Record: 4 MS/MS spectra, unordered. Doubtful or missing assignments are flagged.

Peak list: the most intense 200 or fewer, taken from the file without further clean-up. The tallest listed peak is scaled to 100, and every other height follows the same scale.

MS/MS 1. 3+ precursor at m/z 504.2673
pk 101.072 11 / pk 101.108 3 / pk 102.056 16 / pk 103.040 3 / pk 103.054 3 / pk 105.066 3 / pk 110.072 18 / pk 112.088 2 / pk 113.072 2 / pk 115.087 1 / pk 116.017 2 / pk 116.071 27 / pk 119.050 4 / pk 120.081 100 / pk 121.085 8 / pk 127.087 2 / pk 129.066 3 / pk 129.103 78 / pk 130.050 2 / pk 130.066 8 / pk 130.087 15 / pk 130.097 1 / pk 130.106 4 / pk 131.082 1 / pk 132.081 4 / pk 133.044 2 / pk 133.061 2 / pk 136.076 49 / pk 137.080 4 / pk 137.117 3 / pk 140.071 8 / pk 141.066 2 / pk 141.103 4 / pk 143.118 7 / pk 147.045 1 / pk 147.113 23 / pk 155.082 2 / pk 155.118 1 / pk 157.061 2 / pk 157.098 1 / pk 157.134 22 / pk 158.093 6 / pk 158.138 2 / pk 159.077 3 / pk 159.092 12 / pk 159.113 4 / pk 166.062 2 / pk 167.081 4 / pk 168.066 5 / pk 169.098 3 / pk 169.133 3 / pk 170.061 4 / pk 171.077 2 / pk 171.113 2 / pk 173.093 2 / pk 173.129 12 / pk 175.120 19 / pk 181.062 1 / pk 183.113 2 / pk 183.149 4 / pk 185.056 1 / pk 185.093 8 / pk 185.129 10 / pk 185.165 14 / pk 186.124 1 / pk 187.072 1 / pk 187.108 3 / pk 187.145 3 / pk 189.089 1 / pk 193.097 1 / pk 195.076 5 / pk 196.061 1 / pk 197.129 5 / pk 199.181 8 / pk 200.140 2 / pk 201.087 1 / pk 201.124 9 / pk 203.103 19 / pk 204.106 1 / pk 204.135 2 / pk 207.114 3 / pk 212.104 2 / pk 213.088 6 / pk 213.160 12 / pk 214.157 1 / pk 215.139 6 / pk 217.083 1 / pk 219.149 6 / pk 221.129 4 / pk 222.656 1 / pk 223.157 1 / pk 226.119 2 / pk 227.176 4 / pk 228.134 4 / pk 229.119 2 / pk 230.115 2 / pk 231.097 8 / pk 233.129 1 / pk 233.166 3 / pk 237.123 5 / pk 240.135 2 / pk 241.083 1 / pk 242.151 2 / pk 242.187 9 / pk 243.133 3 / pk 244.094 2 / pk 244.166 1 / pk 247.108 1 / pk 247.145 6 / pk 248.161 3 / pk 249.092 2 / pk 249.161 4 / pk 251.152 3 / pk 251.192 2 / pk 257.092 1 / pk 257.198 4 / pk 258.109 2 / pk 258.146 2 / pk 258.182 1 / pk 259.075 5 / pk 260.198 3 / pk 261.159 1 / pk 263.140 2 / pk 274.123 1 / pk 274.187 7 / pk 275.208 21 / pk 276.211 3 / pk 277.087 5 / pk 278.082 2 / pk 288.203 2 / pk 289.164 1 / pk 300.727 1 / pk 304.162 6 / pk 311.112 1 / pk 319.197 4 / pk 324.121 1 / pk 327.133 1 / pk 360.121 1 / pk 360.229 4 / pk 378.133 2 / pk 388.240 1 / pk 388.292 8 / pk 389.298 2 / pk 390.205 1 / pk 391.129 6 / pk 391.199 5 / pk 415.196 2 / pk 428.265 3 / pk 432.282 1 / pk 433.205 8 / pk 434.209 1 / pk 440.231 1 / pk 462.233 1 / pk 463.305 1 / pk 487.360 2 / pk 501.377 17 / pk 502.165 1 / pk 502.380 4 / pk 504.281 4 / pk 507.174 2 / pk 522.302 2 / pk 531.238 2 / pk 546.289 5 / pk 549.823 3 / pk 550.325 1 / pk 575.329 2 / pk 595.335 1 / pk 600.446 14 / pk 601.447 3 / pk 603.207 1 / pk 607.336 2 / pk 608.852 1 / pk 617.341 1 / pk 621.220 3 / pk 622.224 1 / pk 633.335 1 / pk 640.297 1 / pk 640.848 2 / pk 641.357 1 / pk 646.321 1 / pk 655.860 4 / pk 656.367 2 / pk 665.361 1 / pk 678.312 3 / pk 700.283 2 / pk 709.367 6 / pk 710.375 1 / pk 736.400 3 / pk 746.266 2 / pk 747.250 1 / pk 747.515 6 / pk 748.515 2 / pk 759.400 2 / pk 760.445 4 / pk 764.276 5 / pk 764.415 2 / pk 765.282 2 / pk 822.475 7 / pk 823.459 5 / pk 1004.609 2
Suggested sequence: TEM[+15.9949]ENE[+14.0157]FVLIKK 0.65 / TEM[+15.9949]E[+14.0157]NEFVLIKK 0.25
The peaks do not settle the modification site.
Measured neutral mass: 1509.780 Da
Interpreted peaks under the best match:
imm(F)	120.081
y1-H2O+	129.103
y1+	147.113
y2+	275.208
a2+	203.103
y4+	501.377
imm(E)	102.056
y1-NH3+	130.087
y5+	600.446
y3+	388.292
imm(F) 13C	121.085
b2+	231.097
b2-H2O+	213.088
int M[+15.9949]EN	391.129
y6+	747.515
b6+	764.276
y4+ 13C	502.380
y2-H2O+	257.198
int FVL	360.229
b5+	621.220
y5+ 13C	601.447
imm(K)	101.108
y2+ 13C	276.211
b6-H2O+	746.266
b3+	378.133
b6+ 13C	765.282
b6-CH4SO+	700.283
y10++	640.848
y4++	251.192
y3+ 13C	389.298
b4+	507.174
y6+ 13C	748.515
y8+	1004.609
b3-H2O+	360.121
y10-CH4SO++	608.852
a2+ 13C	204.106
y5++	300.727
b5+ 13C	622.224
int E[+14.0157]FV	390.205
b5-H2O+	603.207
y2-NH3+	258.182
b6-NH3+	747.250

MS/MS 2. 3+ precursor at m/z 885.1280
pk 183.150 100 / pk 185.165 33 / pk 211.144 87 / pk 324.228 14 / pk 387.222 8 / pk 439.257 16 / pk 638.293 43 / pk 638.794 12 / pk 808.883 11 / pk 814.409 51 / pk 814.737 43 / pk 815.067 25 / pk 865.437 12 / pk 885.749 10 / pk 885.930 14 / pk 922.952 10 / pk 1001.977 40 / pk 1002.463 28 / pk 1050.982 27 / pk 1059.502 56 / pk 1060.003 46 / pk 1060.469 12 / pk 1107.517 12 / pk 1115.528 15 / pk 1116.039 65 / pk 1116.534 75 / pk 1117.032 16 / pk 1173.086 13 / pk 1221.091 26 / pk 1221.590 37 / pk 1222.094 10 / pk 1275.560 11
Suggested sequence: LVPLLDTGDIIIDGGNSEYR[+10.0083]DTTR[+10.0083] 0.90
Calculated monoisotopic mass: 2652.3510 Da
Error: +4.2 ppm
Explained intensity: 84%
Cleavages seen: 9 of 23
Measured neutral mass: 2652.362 Da
Residues whose order the peaks leave open: L1-V2, P3-L4, T7-G8, I11-D13, G14-D21, T22-R24
Interpreted peaks:
int PL-CO	183.150
int PL	211.144
y20++ 13C	1116.534
y20++	1116.039
y19++	1059.502
y6-NH3+	814.409
y19++ 13C	1060.003
y11++	638.293
y18++	1001.977
y22++ 13C	1221.590
a2+	185.165
y19-NH3++	1050.982
y22++	1221.091
int PLLD	439.257
y20++ 13C2	1117.032
int PLL	324.228
y15++	865.437
y11++ 13C	638.794
y20-NH3++	1107.517
y14++	808.883
y11+	1275.560
y22++ 13C2	1222.094
y16++	922.952
y3+	387.222

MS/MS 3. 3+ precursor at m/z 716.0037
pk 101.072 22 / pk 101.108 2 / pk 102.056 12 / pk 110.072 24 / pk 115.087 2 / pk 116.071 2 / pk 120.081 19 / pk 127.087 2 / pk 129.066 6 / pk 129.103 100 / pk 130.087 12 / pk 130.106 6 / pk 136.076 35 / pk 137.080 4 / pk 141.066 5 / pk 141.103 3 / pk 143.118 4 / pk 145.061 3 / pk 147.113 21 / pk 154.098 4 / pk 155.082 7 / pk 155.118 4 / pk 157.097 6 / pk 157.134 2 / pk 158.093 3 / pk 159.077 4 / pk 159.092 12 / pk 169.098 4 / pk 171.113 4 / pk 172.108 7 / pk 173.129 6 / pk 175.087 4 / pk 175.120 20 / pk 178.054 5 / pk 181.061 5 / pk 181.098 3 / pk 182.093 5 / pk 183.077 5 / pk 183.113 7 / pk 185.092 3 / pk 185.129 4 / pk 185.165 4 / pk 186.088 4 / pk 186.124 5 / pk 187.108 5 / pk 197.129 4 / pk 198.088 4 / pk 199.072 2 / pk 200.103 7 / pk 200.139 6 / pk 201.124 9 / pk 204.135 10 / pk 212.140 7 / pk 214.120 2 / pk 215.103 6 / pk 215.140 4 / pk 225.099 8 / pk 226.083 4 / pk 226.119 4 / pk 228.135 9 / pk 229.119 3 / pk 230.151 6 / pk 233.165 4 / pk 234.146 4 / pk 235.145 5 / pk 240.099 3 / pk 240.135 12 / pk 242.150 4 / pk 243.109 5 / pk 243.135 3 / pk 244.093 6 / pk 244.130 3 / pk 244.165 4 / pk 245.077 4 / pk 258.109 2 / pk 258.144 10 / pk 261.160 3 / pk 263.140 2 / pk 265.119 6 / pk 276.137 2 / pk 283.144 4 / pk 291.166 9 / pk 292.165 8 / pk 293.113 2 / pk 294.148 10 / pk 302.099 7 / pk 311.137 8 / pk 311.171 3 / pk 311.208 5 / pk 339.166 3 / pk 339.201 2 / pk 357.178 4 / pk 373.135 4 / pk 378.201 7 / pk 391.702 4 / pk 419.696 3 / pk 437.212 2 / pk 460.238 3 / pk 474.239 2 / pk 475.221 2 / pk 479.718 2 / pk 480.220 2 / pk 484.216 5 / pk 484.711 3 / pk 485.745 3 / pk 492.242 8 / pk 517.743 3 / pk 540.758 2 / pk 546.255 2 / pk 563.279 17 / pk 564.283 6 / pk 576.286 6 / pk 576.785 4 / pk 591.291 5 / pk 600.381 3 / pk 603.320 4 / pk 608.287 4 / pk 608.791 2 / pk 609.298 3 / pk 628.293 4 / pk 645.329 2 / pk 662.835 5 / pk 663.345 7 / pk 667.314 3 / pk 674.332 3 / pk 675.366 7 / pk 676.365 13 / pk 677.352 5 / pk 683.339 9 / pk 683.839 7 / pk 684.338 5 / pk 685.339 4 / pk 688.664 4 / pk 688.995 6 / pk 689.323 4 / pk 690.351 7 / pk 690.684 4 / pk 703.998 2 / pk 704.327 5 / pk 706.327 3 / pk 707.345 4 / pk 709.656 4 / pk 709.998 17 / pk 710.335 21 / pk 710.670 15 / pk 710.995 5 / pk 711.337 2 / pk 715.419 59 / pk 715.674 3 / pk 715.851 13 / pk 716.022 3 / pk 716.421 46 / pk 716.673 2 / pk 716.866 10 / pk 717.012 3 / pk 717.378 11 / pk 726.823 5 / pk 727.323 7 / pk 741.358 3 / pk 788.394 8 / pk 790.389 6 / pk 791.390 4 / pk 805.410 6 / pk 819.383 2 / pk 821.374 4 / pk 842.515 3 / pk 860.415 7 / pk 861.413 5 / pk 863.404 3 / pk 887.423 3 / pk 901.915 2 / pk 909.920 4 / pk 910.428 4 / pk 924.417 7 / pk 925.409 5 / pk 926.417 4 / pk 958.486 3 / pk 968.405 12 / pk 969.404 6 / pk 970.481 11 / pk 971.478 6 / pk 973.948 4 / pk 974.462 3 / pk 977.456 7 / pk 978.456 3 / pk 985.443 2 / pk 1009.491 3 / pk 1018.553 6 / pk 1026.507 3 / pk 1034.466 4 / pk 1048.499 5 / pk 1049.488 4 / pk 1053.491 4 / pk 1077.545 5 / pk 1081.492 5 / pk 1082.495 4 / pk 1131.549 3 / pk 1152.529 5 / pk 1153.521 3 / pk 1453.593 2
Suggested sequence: QAQQERDELAD[+57.0215]EIANSSGK 0.85 / QAQQERDELADE[+57.0215]IANSSGK 0.05
The peaks do not settle the modification site.
Calculated monoisotopic mass: 2144.9934 Da
Error: -1.9 ppm
Explained intensity: 34%
Cleavages seen: 14 of 18
Measured neutral mass: 2144.989 Da
Residues whose order the peaks leave open: Q1-A2, Q4-R6, D7-E8
Interpreted peaks under the best match:
y1-H2O+	129.103
a1+	101.072
y1+	147.113
parent-H2O+++ 13C	710.335
y6+	563.279
parent-H2O+++	709.998
parent-H2O+++ 13C2	710.670
y7+	676.365
y1-NH3+	130.087
imm(E)	102.056
b8-NH3+	968.405
y2+	204.135
y3+	291.166
y5+	492.242
b3-NH3+	311.137
b12-NH3++	727.323
y9+	977.456
y4+	378.201
b2+	200.103
a2+	172.108
y6+ 13C	564.283
y8+	805.410
y1-H2O+ 13C	130.106
b8-NH3+ 13C	969.404
y10+	1048.499
b9-NH3+	1081.492
y2-NH3+	187.108
b10-NH3+	1152.529
b2-H2O+	182.093
b8-H2O++	484.216
b12-H2O++	726.823
y2-H2O+	186.124
b2-NH3+	183.077
y16++ 13C	910.428
y16++	909.920
int AD[+57.0215]E	373.135
b9-NH3+ 13C	1082.495
int LAD[+57.0215]	357.178
b7-H2O++	419.696
b6+	741.358
y9+ 13C	978.456
b8-NH3++	484.711
b8+	985.443
imm(K)	101.108
y5-NH3+	475.221
b9-H2O++	540.758
y6-NH3+	546.255
b14-NH3++	819.383

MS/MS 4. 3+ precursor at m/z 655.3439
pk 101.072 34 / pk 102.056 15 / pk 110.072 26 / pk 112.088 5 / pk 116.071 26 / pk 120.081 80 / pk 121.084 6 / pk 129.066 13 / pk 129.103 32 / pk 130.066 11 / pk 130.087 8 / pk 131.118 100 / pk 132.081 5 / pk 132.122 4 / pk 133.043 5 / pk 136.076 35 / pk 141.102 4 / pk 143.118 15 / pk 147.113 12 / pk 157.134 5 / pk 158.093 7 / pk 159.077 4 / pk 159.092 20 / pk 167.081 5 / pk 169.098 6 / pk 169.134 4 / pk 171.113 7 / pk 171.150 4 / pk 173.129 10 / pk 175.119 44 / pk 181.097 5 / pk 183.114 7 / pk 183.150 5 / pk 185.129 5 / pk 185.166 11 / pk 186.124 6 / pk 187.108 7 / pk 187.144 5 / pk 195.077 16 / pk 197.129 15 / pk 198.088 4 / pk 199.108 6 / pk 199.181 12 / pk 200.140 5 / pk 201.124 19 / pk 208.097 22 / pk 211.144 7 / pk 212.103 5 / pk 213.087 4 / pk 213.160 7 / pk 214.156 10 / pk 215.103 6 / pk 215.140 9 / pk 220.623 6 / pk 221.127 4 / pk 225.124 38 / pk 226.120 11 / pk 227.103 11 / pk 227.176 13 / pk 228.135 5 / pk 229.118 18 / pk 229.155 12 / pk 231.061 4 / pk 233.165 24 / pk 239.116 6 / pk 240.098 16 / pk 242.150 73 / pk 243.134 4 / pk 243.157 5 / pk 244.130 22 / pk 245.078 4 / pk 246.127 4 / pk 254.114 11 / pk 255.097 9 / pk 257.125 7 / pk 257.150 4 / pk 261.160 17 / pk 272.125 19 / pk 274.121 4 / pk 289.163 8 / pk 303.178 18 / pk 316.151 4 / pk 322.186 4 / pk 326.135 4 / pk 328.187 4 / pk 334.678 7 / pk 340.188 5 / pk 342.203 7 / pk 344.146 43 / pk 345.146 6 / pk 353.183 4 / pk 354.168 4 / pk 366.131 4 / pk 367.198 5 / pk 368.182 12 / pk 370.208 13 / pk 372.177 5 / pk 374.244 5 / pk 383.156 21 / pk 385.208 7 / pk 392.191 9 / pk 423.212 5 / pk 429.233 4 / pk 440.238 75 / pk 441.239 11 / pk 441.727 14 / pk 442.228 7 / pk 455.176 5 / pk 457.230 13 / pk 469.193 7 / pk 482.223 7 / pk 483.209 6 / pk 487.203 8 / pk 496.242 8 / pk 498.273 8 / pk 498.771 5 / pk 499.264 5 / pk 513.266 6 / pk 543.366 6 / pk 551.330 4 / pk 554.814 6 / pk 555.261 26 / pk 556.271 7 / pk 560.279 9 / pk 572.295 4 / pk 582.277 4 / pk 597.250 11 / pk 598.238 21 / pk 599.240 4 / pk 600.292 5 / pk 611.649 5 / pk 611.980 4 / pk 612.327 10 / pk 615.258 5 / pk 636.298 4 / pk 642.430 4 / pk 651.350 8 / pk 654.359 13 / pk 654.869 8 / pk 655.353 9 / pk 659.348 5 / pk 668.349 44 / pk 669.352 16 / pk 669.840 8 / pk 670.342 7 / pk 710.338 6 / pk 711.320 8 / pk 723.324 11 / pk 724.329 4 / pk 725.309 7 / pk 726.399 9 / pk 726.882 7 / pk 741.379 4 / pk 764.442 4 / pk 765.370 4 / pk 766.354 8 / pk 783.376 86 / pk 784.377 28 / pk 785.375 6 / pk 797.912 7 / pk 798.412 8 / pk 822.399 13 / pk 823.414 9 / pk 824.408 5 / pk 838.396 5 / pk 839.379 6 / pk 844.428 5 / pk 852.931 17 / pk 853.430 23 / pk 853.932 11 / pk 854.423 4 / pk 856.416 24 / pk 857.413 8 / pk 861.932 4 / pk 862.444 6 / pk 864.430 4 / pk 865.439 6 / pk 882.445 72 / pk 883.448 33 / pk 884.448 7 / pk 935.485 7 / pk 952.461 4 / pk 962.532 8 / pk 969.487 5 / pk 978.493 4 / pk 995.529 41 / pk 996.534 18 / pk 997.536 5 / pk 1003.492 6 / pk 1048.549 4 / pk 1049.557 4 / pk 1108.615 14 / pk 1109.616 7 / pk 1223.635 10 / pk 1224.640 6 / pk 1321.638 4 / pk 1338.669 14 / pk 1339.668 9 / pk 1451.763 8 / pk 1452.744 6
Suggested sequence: LQQE[+14.0157]LDDLLVDLDHQR 0.90
Calculated monoisotopic mass: 1963.0011 Da
Error: +4.5 ppm
Explained intensity: 56%
Cleavages seen: 14 of 15
Measured neutral mass: 1963.010 Da
Residues whose order the peaks leave open: L1-Q2
Interpreted peaks:
y6+	783.376
y3+	440.238
b2+	242.150
y7+	882.445
y1+	175.119
y5+	668.349
int LDD	344.146
y8+	995.529
b2-NH3+	225.124
imm(Q)	101.072
y7+ 13C	883.448
y6+ 13C	784.377
y4+	555.261
imm(H)	110.072
b7+	856.416
y14-NH3++	853.430
int QE[+14.0157]-CO	244.130
int LD-CO	201.124
int QE[+14.0157]	272.125
int LD	229.118
y2+	303.178
y8+ 13C	996.534
y14-H2O++	852.931
y5+ 13C	669.352
y11+	1338.669
y7++	441.727
y9+	1108.615
int LL	227.176
b3+	370.208
int LDDL	457.230
int E[+14.0157]L-CO	229.155
int LL-CO	199.181
y14-NH3++ 13C	853.932
int LV-CO	185.166
y3+ 13C	441.239
int QE[+14.0157]-H2O	254.114
y10+	1223.635
a2+	214.156
y10++	612.327
y6++	392.191
y11+ 13C	1339.668
y6-NH3+	766.354
int E[+14.0157]LDD	487.203
y13++ 13C	798.412
b4-NH3+	496.242
b7+ 13C	857.413
y8++	498.273
y12+	1451.763
y11++	669.840
int QQ	257.125
y11++ 13C	670.342
int LV	213.160
y7+ 13C2	884.448
y5++	334.678
int QE[+14.0157]L	385.208
y13++	797.912
y9+ 13C	1109.616
int VD-CO	187.108
int DLL	342.203
y7++ 13C	442.228
y1-NH3+	158.093
int VD	215.103
b7-NH3+	839.379
y6+ 13C2	785.375
int LDD 13C	345.146
y10+ 13C	1224.640
y3++	220.623
b4+	513.266
y9++	554.814
y8++ 13C	498.771
b2+ 13C	243.157
int QE[+14.0157]L-H2O	367.198
y8+ 13C2	997.536
imm(R-NH3)	112.088
b8+	969.487
int E[+14.0157]LD	372.177
y3-NH3+	423.212
b7-H2O+	838.396
int DD	231.061
y6-H2O+	765.370
int E[+14.0157]LD-H2O	354.168
int LVD	328.187
y7-H2O+	864.430
b6+	741.379
y11-NH3+	1321.638
b3-NH3+	353.183
y14++	861.932
y3++ 13C	221.127
y8-NH3+	978.493
int E[+14.0157]L	257.150
b8-NH3+	952.461

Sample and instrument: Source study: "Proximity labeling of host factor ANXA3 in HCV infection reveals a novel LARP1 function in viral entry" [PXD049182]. Conditions of this sample: organism: Homo sapiens; hepatitis C virus; strain: Huh7.5; material: cell lysate streptavidin pull-down; extract: biotinylated proteins, streptavidin enrichment, in-gel trypsin digest. Protease: trypsin. The instrument was Q Exactive, and the fragmentation method was HCD.